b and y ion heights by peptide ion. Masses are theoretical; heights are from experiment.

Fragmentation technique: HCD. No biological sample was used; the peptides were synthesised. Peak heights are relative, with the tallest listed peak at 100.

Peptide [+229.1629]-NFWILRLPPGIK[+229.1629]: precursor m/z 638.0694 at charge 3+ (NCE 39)
322.221 20 y4^2
344.213 29 b1
370.747 60 y5^2
376.276 39 y1
489.360 6 y2
491.282 23 b2
505.340 4 y7^2
530.319 100 b6^2
546.381 20 y3
561.882 6 y8^2
586.861 22 b7^2
618.424 7 y9^2
635.387 11 b8^2
643.434 63 y4
677.361 32 b3
683.914 1 b9^2
711.463 17 y10^2
712.424 9 b10^2
740.487 92 y5
768.966 7 b11^2
784.998 17 y11^2
790.445 39 b4
853.571 13 y6
903.529 11 b5
1059.630 5 b6
1172.714 2 b7

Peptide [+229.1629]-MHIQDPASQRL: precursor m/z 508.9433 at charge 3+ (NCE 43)
132.102 1 y1
249.638 12 b2^2
288.203 3 y2
306.180 2 b3^2
336.195 3 y6^2
361.211 60 b1
370.210 3 b4^2
416.262 3 y3
427.723 6 b5^2
498.270 100 b2
503.294 13 y4
574.331 16 y5
611.354 11 b3
671.383 55 y6
739.412 1 b4
786.410 2 y7
854.439 2 b5
914.469 2 y8

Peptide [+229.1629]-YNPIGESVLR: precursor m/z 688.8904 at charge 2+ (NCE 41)
175.119 84 y1
288.203 10 y2
387.271 6 y3
393.234 47 b1
474.303 32 y4
507.276 100 b2
603.346 4 y5
604.329 12 b3
660.367 17 y6
717.413 21 b4
773.452 8 y7
774.435 19 b5
870.504 40 y8
903.477 21 b6
984.547 21 y9
990.509 21 b7
1089.578 3 b8

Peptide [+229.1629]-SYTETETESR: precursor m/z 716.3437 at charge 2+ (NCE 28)
175.119 15 y1
262.151 100 y2
317.202 14 b1
480.266 8 b2
492.241 28 y4
581.313 4 b3
710.356 24 b4
722.332 16 y6
811.404 6 b5
851.374 4 y7
940.446 20 b6
952.422 8 y8
1041.494 6 b7
1115.485 8 y9
1170.536 37 b8
1257.568 6 b9

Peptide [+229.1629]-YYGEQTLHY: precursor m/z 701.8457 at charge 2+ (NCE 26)
319.140 94 y2
393.234 7 b1
432.224 8 y3
533.272 4 y4
556.297 7 b2
611.309 71 b8^2
613.318 5 b3
661.330 3 y5
742.361 19 b4
847.394 2 y7
870.419 23 b5
971.467 61 b6
1010.458 3 y8
1084.551 100 b7

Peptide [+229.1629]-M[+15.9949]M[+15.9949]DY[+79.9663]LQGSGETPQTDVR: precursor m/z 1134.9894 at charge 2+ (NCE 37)
175.119 18 y1
274.187 100 y2
377.206 7 b1
389.214 6 y3
473.235 2 y8^2
490.262 4 y4
524.241 1 b2
618.321 2 y5
639.268 3 b3
715.373 28 y6
816.421 14 y7
882.298 1 b4
945.464 2 y8
1002.485 8 y9
1089.517 3 y10
1146.539 11 y11
1274.597 5 y12
1387.681 4 y13
1630.711 5 y14
1745.738 2 y15

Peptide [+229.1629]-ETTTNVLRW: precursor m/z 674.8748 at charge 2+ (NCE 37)
205.097 4 y1
359.213 24 b1
361.198 6 y2
460.260 10 b2
474.282 4 y3
561.308 18 b3
572.830 35 b8^2
662.356 22 b4
687.394 6 y5
776.399 100 b5
788.441 8 y6
875.467 59 b6
889.489 12 y7
988.551 22 b7
990.537 41 y8

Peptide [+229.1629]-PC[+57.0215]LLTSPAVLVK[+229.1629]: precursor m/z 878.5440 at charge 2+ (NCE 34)
376.276 100 y1
475.344 30 y2
487.254 35 b2
588.428 28 y3
600.338 45 b3
687.497 9 y4
713.422 47 b4
715.436 5 y11^2
758.534 3 y5
814.469 41 b5
855.586 40 y6
901.501 37 b6
942.619 17 y7
998.554 4 b7
1043.666 16 y8
1069.591 25 b8
1156.750 9 y9
1168.660 21 b9
1269.834 2 y10
1281.744 13 b10
1380.812 11 b11

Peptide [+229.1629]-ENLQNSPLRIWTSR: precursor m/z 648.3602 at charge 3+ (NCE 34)
175.119 100 y1
262.151 12 y2
359.213 24 b1
363.199 12 y3
473.256 65 b2
514.804 12 y8^2
549.278 29 y4
586.340 53 b3
615.341 12 y10^2
641.359 41 b9^2
662.362 35 y5
679.370 6 y11^2
697.901 12 b10^2
714.398 47 b4
735.912 6 y12^2
790.941 18 b11^2
792.934 29 y13^2
828.441 24 b5
841.465 12 b12^2
884.981 29 b13^2
915.473 24 b6

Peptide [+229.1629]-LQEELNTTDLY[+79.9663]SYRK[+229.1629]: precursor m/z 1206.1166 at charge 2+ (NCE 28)
343.254 33 b1
376.276 53 y1
471.313 24 b2
532.377 15 y2
600.355 34 b3
729.398 56 b4
782.472 20 y4
842.482 42 b5
956.525 18 b6
1018.482 27 b14^2
1025.502 15 y5
1057.573 21 b7
1138.586 100 y6
1158.620 25 b8
1253.613 30 y7
1273.647 94 b9
1354.661 16 y8
1386.731 12 b10
1569.751 18 y10
1629.761 18 b11
1682.835 19 y11
1811.878 16 y12